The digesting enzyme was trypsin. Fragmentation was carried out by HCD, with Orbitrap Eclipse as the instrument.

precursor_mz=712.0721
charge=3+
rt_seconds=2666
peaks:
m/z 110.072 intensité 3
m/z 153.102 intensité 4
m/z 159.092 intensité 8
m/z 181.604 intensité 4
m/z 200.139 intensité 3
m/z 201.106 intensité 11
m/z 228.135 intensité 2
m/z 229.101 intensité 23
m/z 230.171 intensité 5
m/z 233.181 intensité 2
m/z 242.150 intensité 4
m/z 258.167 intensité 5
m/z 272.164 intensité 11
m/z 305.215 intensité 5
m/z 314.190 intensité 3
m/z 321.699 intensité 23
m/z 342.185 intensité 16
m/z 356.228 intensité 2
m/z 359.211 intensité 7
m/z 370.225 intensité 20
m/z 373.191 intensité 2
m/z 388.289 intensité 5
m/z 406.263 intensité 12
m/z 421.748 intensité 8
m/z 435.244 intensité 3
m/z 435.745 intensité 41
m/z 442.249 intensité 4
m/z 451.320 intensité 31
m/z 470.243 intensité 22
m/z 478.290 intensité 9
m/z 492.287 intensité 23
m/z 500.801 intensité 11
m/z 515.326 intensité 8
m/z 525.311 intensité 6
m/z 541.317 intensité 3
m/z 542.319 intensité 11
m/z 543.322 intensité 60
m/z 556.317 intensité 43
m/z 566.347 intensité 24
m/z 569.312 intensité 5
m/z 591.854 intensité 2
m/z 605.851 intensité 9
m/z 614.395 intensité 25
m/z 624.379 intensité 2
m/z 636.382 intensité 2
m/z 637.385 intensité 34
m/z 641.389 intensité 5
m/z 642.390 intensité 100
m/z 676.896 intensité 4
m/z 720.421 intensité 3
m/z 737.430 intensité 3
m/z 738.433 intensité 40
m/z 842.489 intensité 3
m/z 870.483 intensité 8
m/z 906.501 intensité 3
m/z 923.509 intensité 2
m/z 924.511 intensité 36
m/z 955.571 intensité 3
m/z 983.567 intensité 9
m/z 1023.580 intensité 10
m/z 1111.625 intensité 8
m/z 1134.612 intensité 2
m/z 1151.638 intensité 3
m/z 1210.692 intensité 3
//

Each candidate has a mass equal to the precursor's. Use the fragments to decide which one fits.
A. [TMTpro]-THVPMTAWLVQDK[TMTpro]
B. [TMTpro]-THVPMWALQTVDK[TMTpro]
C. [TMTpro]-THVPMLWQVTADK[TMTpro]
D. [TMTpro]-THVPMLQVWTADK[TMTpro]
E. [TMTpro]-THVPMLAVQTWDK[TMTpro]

Answer: D

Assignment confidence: 0.99
What each peak is:
y1	451.320
y2	566.347
y3	637.385
y4	738.433
y5	924.511
y6	1023.580
y7	1151.638
b1	406.263
b2	543.322
b2++	272.164
b3	642.390
b3++	321.699
b4++	370.225
b5	870.483
b5++	435.745
b6	983.567
b6++	492.287
b7	1111.625
b7++	556.317
b8	1210.692
b8++	605.851
y4-H2O	720.421
y5-H2O	906.501
y7-NH3	1134.612
b2-H2O	525.311
b3-H2O	624.379
a2	515.326
a3	614.395
a5	842.489
a6	955.571
QV-CO internal	200.139
PM-CO internal	201.106
QV internal	228.135
PM internal	229.101
LQ internal	242.150
PML internal	342.185
MLQ internal	373.191
PMLQ internal	470.243
PMLQV internal	569.312
immonium H	110.072
immonium W	159.092
intact tag	305.215